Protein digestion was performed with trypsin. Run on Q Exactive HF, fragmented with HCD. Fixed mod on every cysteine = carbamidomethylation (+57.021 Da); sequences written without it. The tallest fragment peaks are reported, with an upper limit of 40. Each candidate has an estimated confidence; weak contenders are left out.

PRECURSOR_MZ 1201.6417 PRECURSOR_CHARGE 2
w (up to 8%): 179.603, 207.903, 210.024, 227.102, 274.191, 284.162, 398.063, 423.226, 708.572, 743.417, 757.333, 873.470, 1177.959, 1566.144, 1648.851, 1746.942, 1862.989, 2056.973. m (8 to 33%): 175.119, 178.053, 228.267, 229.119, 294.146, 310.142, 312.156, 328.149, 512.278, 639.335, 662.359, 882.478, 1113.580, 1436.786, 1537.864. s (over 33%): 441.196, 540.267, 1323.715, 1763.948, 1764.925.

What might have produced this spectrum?
[-17.0265]-QTVEVVPETLPINQQQNQVVR [almost certain]

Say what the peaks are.
1763.948: y15, 1323.715: y11, 441.196: b4, 540.267: b5, 294.146: b3-H2O, 1113.580: y9, 639.335: b6, 312.156: b3, 229.119: int(VE), 310.142: int(PET-H2O), 662.359: y11^2, 882.478: y15^2, 1537.864: y13, 1436.786: y12, 175.119: y1, 328.149: int(PET), 1746.942: y15-NH3, 1862.989: y16, 284.162: a3, 227.102: int(PE), 873.470: y15-H2O^2, 743.417: y6, 274.191: y2

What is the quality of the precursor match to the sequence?
The expected m/z is 1201.6373, making the error +3.6 ppm.